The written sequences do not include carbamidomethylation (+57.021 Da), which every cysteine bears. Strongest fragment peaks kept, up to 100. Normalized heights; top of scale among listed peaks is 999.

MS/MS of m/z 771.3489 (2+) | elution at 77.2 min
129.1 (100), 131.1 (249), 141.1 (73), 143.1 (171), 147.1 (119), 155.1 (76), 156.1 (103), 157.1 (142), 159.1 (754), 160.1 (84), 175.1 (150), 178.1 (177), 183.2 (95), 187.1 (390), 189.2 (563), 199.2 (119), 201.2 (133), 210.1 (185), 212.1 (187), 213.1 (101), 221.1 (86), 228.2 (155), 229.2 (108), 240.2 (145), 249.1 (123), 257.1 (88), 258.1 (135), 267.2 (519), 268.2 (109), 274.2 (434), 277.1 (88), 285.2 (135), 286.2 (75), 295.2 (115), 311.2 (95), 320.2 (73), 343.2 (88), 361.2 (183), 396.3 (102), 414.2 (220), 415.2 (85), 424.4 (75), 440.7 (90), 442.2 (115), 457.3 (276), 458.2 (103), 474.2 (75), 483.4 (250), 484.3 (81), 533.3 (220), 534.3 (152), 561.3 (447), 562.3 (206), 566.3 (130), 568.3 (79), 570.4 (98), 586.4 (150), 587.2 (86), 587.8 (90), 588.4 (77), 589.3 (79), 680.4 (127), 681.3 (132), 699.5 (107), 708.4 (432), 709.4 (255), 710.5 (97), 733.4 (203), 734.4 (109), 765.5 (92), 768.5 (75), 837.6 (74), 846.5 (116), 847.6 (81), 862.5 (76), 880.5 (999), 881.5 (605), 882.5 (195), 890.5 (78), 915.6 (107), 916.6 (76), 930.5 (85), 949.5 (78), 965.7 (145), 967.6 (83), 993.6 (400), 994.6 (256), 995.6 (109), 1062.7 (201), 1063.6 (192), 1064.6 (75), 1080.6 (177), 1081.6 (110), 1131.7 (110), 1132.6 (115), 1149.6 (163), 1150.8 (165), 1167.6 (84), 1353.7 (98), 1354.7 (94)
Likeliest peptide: FFEHFGDLSSADAV (confidence 99%)
Modifications: none; Calculated monoisotopic mass: 1540.6834 Da; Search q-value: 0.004; Precursor neutral mass: 1540.683 Da; Peptide ends: one end was not made by the enzyme; Order not shown by the fragments: A11-D12, A13-V14
Fragment annotation: 880.5 is b7, 881.5 is b7 iso1, 189.2 is y2, 267.2 is a2, 561.3 is b4, 708.4 is b5, 993.6 is b8, 994.6 is b8 iso1, 709.4 is b5 iso1, 533.3 is a4, 562.3 is b4 iso1, 1080.6 is b9, 1149.6 is b10-H2O, 680.4 is a5, 295.2 is b2, 1081.6 is b9 iso1, 396.3 is a3, 1353.7 is b12, 1354.7 is b12 iso1, 765.5 is b6, 277.1 is b2-H2O, 1167.6 is b10, 862.5 is b7-H2O, 424.4 is b3

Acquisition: Proteins were subjected to digestion with trypsin. Ion dissociation was performed by HCD. Fragment masses are of low resolution, good to about 0.5 m/z.